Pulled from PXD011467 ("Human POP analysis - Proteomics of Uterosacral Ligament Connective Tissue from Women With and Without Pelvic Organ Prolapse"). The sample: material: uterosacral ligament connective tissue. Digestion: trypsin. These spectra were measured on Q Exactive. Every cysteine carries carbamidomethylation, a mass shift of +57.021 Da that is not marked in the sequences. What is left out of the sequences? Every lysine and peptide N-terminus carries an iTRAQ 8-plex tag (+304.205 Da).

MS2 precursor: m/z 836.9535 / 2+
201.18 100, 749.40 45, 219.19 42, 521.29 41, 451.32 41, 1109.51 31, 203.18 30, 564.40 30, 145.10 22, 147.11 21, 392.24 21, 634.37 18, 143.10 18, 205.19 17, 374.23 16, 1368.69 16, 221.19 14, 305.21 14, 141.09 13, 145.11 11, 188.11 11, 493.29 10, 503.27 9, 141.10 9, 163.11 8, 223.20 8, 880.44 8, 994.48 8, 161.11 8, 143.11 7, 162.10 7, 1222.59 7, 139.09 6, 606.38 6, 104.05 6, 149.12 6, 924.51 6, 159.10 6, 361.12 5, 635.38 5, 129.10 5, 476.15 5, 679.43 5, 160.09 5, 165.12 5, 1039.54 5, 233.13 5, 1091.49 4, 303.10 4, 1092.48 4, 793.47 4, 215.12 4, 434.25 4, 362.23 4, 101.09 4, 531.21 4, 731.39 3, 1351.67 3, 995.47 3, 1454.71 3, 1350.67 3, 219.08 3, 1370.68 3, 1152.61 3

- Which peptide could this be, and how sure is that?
  SEIDMNDIK (high)

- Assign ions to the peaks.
  imm M = 104.05, whole tag = 305.21, DMN internal = 361.12, b1 = 392.24, y1 = 451.32, a2 = 493.29, b2-H2O = 503.27, b2 = 521.29, y2 = 564.40, a3 = 606.38, b3 = 634.37, y3 = 679.43, b4-H2O = 731.39, b4 = 749.40, y4 = 793.47, b5 = 880.44, y5 = 924.51, b6 = 994.48, y6 = 1039.54, b7-H2O = 1091.49, b7-NH3 = 1092.48, b7 = 1109.51, y7 = 1152.61, b8 = 1222.59